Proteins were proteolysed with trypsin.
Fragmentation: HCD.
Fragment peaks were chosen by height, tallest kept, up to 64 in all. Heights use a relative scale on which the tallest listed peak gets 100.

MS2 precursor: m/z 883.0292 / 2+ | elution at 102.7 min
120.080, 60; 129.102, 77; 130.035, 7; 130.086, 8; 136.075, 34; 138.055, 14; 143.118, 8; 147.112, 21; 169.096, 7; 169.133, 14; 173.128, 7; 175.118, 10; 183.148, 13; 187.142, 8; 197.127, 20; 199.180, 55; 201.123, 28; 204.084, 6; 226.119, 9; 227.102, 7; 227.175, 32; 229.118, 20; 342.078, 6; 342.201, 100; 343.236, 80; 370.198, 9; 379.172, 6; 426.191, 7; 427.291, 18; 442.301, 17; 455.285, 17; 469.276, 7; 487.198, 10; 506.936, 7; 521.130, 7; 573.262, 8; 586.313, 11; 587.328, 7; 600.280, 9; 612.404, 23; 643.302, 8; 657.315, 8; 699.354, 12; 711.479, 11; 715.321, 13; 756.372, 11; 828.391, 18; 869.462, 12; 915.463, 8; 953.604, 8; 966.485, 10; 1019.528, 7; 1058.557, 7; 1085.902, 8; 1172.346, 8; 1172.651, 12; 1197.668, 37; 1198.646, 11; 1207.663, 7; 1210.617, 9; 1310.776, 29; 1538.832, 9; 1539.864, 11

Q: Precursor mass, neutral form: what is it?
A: 1764.044 Da; that is (m/z − 1.00728) times 2.

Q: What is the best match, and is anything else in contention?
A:
* IIDILDEELVGLVPVK | fairly high, 90%

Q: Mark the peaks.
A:
129.10: y(1)-H2O
130.09: y(1)-NH3
147.11: y(1)
169.13: internal VP-CO
197.13: internal VP
199.18: a(2)
201.12: internal ID-CO
227.18: b(2)
229.12: internal ID
342.20: b(3)
343.24: y(3)
427.29: a(4)
442.30: y(4)
455.29: b(4)
612.40: y(6)
711.48: y(7)
953.60: y(9)
1197.67: y(11)